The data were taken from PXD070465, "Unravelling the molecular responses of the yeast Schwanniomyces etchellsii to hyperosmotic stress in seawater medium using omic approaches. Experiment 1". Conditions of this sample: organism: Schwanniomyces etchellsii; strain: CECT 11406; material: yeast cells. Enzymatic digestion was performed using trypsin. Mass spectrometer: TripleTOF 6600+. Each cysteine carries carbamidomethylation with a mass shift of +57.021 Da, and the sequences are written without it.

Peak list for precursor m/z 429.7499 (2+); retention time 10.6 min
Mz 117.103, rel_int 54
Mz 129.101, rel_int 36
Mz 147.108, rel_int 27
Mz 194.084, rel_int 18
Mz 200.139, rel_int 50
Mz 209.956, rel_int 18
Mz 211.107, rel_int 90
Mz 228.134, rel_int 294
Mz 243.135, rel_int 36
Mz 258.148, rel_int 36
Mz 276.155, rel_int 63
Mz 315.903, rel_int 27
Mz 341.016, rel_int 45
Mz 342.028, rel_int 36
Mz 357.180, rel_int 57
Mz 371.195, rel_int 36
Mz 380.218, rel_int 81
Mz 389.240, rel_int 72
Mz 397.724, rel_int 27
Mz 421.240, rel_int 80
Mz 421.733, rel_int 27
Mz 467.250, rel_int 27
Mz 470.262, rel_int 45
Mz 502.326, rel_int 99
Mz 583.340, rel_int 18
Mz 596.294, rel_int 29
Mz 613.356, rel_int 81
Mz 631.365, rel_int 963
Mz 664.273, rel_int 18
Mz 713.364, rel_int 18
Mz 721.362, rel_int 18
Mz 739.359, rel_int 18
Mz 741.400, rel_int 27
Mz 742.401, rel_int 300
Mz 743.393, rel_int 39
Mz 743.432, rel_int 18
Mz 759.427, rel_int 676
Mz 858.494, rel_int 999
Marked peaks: 858.49 [prec]; 631.37 [y5]; 759.43 [y6]; 742.40 [y6-17]; 228.13 [b2]; 502.33 [y4]; 211.11 [b2-17]; 380.22 [y6(2+)]; 613.36 [y5-18]; 421.24 [prec-17(2+)]; 389.24 [y3]; 276.16 [y2]; 357.18 [b3]; 200.14 [a2]; 470.26 [b4]; 129.10 [y1-18]; 243.14 [internal EI]; 258.15 [y2-18]; 371.20 [internal QEI]; 583.34 [b5]
Putative peptide: VQEIIEK (prob. 0.30); else VQELIEK (prob. 0.30); else VQELLEK (prob. 0.30)
Leucine and isoleucine cannot be told apart here.
Observed mass: 857.485 Da